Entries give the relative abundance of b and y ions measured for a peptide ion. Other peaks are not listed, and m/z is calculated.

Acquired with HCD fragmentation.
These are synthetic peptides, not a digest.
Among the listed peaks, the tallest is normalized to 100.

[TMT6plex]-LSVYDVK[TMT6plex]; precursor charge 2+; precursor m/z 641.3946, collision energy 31
475.344,"100" (y2)
807.445,"90" (b5)
939.535,"49" (y6)
343.254,"39" (b1)
753.434,"30" (y4)
376.276,"25" (y1)
529.355,"24" (b3)
430.286,"23" (b2)
590.371,"16" (y3)
852.503,"13" (y5)
906.513,"13" (b6)
692.418,"10" (b4)

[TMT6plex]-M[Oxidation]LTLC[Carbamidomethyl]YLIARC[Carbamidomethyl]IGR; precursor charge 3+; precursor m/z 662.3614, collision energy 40
175.119,"100" (y1)
697.873,"77" (y11++)
748.397,"53" (y12++)
804.939,"34" (y13++)
505.255,"31" (y4)
845.477,"27" (y7)
864.452,"19" (b5)
232.140,"18" (y2)
561.316,"16" (y9++)
704.421,"16" (b4)
591.337,"14" (b3)
732.393,"13" (y6)
345.224,"10" (y3)
377.206,"10" (b1)
490.290,"8" (b2)
1608.871,"8" (y13)
1027.515,"7" (b6)
366.700,"6" (y6++)
479.784,"6" (y8++)
423.242,"5" (y7++)
331.182,"4" (y5++)
661.356,"4" (y5)
958.561,"4" (y8)
1121.625,"4" (y9)
1281.656,"4" (y10)

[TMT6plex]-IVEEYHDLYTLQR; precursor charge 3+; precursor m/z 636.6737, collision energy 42
700.408,"100" (b4)
571.365,"73" (b3)
343.254,"61" (b1)
175.119,"51" (y1)
442.323,"46" (b2)
558.282,"46" (b7++)
793.457,"37" (y6)
908.484,"34" (y7)
863.471,"32" (b5)
680.373,"27" (y5)
517.309,"22" (y4)
416.262,"12" (y3)
303.178,"10" (y2)
500.769,"10" (b6++)
523.275,"5" (y8++)
614.824,"5" (b8++)
1045.542,"5" (y8)

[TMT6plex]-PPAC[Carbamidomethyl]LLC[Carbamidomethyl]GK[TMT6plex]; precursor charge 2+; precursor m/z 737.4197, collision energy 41
1147.616,"100" (y8)
593.328,"74" (y3)
655.344,"69" (b4)
376.276,"56" (y1)
706.412,"51" (y4)
768.428,"42" (b5)
433.297,"41" (y2)
881.512,"41" (b6)
979.527,"30" (y6)
1050.564,"28" (y7)
819.496,"27" (y5)
495.313,"22" (b3)
1041.542,"21" (b7)
327.223,"9" (b1)

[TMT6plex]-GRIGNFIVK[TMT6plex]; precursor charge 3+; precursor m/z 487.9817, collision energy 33
475.344,"100" (y2)
376.276,"41" (y1)
588.428,"27" (y3)
494.301,"23" (b7++)
437.758,"17" (b6++)
543.835,"14" (b8++)
364.224,"11" (b5++)
222.150,"8" (b2++)
735.497,"8" (y4)
987.594,"4" (b7)
238.176,"3" (y2++)
874.510,"3" (b6)
1086.662,"3" (b8)
307.203,"2" (b4++)

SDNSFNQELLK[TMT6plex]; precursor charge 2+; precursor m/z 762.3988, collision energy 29
376.276,"100" (y1)
489.360,"87" (y2)
602.444,"80" (y3)
973.588,"74" (y6)
731.486,"73" (y4)
859.545,"43" (y5)
1120.656,"21" (y7)
404.141,"18" (b4)
317.109,"10" (b3)
665.253,"9" (b6)
1207.688,"9" (y8)
793.311,"8" (b7)
551.210,"7" (b5)
203.066,"3" (b2)
487.298,"3" (y6++)
661.369,"3" (y9++)

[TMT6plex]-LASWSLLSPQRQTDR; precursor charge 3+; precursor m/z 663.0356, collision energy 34
175.119,"100" (y1)
906.994,"67" (b14++)
774.435,"33" (b5)
887.519,"33" (b6)
343.254,"17" (b1)
822.926,"17" (y14++)

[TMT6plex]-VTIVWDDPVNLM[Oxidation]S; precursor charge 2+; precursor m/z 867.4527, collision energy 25
1058.572,"100" (b7)
253.085,"81" (y2)
642.439,"53" (b4)
1254.693,"49" (b9)
366.169,"30" (y3)
676.333,"30" (y6)
480.212,"29" (y4)
943.545,"24" (b6)
543.370,"23" (b3)
828.518,"20" (b5)
1368.736,"20" (b10)
1481.820,"15" (b11)
329.239,"6" (b1)
430.286,"4" (b2)
1092.467,"4" (y9)

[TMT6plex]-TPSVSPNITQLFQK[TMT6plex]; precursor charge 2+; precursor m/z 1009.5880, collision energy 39
331.218,"100" (b1)
376.276,"66" (y1)
701.403,"37" (b5)
651.403,"36" (y3)
614.371,"33" (b4)
515.303,"30" (b3)
504.334,"29" (y2)
1317.773,"25" (y9)
993.593,"23" (y6)
764.487,"22" (y4)
892.545,"17" (y5)
912.499,"12" (b7)
1404.805,"12" (y10)
1025.583,"9" (b8)
1687.958,"7" (y13)
1126.631,"6" (b9)
844.483,"5" (y13++)
1106.677,"5" (y7)
1367.773,"5" (b11)
1254.689,"4" (b10)

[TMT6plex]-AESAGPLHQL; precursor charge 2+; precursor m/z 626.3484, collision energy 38
855.477,"100" (b7)
645.341,"77" (b5)
496.772,"34" (b8++)
397.219,"25" (y3)
560.801,"23" (b9++)
588.319,"20" (b4)
742.393,"18" (b6)
430.250,"11" (b2)
517.282,"11" (b3)
260.160,"9" (y2)
301.207,"7" (b1)
992.536,"5" (b8)
132.102,"3" (y1)
510.303,"2" (y4)
607.356,"2" (y5)
664.378,"2" (y6)
822.447,"1" (y8)